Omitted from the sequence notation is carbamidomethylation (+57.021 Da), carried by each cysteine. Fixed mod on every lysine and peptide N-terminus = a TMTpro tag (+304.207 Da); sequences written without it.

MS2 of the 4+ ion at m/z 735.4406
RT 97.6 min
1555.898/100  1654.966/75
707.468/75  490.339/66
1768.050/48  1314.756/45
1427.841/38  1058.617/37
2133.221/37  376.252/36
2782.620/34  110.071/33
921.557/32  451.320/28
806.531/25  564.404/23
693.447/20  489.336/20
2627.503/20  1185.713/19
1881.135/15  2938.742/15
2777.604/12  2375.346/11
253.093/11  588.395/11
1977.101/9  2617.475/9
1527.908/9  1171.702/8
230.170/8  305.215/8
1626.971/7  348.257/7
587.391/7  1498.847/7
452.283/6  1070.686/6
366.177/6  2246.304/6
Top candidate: FVSKDELQVLLHDLELK
Chance of being right: 99%
Modified residues: only the fixed ones
Elemental formula: C117[13C]21H227N25[15N]6O37
Calculated monoisotopic mass: 2937.7361 Da
Precursor mass error: -0.9 ppm
Intensity explained: 68%
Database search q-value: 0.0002
Fragment matches:
1555.90	b8
1654.97	b9
1768.05	b10
1314.76	b6
1427.84	b7
1058.62	y6
2133.22	b13
110.07	imm H
921.56	y5
451.32	y1
806.53	y4
564.40	y2
693.45	y3
1185.71	b5
1881.14	b11
2938.74	parent
2375.35	b15
253.09	internal-HD
1527.91	a8
1171.70	y7
305.22	intact tag
1626.97	a9
452.28	b1
1070.69	b4
366.18	internal-LHD
2246.30	b14

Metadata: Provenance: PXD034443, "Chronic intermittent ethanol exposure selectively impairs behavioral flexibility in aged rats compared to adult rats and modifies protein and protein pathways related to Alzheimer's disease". Origin (species): Rattus norvegicus. Young adult (8 weeks) and aged (70 weeks) rats received ethanol or water by gavage every other day ten times, then were tested for spatial memory and behavioral flexibility. Hippocampal proteomes and phosphoproteomes were compared between ethanol- and water-treated rats within each age group using TMTpro multiplexing, with one plex per age group fractionated into many runs. Recorded for this sample: material: hippocampus; time: young adult (8 weeks old at start); tmt mix: ethanol gavage and water gavage rats; fraction: 13. Peptides were generated by digestion with trypsin. What were the spectra measured on? Q Exactive HF.